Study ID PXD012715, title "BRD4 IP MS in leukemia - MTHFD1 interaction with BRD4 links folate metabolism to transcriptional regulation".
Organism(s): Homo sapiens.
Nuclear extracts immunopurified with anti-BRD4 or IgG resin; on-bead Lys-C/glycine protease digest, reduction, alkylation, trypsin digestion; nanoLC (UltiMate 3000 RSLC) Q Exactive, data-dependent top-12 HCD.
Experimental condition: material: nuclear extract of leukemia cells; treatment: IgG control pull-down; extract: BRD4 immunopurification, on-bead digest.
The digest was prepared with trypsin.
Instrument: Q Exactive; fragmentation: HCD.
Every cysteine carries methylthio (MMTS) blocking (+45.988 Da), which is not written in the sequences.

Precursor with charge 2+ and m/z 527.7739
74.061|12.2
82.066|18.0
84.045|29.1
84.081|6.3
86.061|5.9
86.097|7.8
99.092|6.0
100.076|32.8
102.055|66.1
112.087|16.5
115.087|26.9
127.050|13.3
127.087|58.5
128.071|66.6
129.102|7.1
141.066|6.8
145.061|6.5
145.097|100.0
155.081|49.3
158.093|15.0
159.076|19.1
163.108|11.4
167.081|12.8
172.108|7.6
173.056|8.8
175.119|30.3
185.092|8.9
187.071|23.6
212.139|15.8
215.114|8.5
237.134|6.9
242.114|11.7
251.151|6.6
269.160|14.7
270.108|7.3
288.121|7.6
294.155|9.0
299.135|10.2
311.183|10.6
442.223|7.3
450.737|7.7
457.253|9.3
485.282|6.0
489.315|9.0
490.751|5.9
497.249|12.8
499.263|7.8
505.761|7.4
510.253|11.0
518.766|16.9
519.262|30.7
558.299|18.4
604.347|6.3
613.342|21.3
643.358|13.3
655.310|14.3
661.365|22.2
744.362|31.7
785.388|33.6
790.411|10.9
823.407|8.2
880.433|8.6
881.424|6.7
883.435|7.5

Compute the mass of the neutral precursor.
1053.533 Da, i.e. (m/z − 1.00728) × 2.

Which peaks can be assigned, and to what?
- y1 +R, 175.119
- y5, 457.253
- y6 +T, 558.299
- y8 +GE, 744.362
- y9²⁺ +R, 450.737
- y10²⁺ +P, 499.263
- b2 +GP, 155.081
- b3 +R, 311.183
- b5 +GE, 497.249
- b7 +TG, 655.310
- b9 +PA, 823.407
- b10 +G, 880.433
- y1-NH3, 158.093
- y2-NH3, 215.114
- y9-NH3, 883.435
- y9-NH3²⁺, 442.223
- y10-NH3²⁺, 490.751
- b3-NH3, 294.155
- a2, 127.087
- p-H2O²⁺, 518.766
- p-NH3²⁺, 519.262
- int GET-H2O, 270.108
- int GET, 288.121
- imm(T), 74.061
- imm(E-H2O), 84.045
- imm(E), 102.055
- imm(R-NH3), 112.087

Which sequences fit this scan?
GPRGETGPAGR
Confidence: confident, 99%